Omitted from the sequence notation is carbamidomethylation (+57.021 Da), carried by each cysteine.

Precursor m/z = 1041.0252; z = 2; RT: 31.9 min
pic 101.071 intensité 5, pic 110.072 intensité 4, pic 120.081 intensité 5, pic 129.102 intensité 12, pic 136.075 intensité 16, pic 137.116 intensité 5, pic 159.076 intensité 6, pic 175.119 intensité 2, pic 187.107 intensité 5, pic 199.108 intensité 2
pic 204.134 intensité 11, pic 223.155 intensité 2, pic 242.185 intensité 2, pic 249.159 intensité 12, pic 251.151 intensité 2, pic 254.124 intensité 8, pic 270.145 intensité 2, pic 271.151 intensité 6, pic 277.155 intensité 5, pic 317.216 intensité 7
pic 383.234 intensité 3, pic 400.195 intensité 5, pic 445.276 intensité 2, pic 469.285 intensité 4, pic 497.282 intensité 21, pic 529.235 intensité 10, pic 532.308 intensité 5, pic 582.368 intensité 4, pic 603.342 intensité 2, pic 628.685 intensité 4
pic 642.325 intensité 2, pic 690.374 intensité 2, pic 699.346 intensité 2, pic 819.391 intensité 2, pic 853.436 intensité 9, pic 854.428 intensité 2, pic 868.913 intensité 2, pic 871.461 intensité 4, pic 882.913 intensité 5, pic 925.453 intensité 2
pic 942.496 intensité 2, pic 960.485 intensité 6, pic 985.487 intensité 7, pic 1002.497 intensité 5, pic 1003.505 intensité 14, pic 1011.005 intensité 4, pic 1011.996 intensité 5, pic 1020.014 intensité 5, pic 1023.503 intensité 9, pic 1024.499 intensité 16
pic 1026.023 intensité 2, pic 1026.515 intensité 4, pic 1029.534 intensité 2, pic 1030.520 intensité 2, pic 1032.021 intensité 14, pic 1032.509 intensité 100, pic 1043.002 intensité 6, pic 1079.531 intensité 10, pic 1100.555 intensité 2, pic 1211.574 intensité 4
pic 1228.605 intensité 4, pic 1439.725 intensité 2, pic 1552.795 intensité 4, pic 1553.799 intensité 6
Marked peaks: no assignments
Sequence: not identified
Precursor neutral mass: 2080.036 Da

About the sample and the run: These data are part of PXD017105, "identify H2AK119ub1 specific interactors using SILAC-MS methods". The biological material was derived from Homo sapiens. Experimental condition: strain: HEK293T; material: nuclear extract pull-down; extract: mononucleosome pull-down, in-gel digest; bait: H2AK119ub1 mononucleosome and unmodified H2A mononucleosome mixed. Proteolysis: trypsin. The mass spectrometer used was Q Exactive, with HCD as the fragmentation method.